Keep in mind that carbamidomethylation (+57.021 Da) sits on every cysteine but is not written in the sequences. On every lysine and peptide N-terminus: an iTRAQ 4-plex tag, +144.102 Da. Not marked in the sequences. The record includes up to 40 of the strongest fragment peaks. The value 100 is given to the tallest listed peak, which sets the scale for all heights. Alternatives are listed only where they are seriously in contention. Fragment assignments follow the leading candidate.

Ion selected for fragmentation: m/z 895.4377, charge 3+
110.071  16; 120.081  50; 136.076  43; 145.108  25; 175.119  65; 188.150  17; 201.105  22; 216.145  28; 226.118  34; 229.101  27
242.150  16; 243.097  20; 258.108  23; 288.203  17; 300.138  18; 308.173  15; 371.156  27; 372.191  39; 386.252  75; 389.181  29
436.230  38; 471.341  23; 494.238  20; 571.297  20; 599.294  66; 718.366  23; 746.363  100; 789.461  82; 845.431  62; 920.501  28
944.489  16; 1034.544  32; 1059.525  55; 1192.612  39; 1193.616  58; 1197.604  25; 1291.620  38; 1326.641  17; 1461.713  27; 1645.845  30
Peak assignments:
120.081	immonium F
136.076	immonium Y
145.108	whole tag
175.119	y1
201.105	internal PM-CO
226.118	internal PQ
229.101	internal PM
288.203	y2
300.138	internal PMA
308.173	b1
389.181	internal PQY
436.230	b2
571.297	a3
599.294	b3
718.366	a4
746.363	b4
789.461	y6
845.431	b5
920.501	y7
1034.544	y8
1059.525	b7
1197.604	y9
1326.641	y10
Sequence: YQYFVVDPMAEYNMPQYILR
Certainty: 0.99
Formula: C123[13C]3H182N27[15N]O33S2 | Theoretical neutral mass: 2683.2937 Da | Backbone bonds with an ion: 13 of 19 | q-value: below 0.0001 | Measured neutral mass: 2683.291 Da | Order not shown by the fragments: V6-D7, P8-A10, P15-I18

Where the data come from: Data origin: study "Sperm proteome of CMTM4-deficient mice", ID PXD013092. organism=Mus musculus. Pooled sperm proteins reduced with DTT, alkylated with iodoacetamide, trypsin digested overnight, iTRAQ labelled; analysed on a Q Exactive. Conditions of this sample: material: sperm; itraq mix: Cmtm4 knockout and wild type. Digested with trypsin. Spectra were acquired on Q Exactive.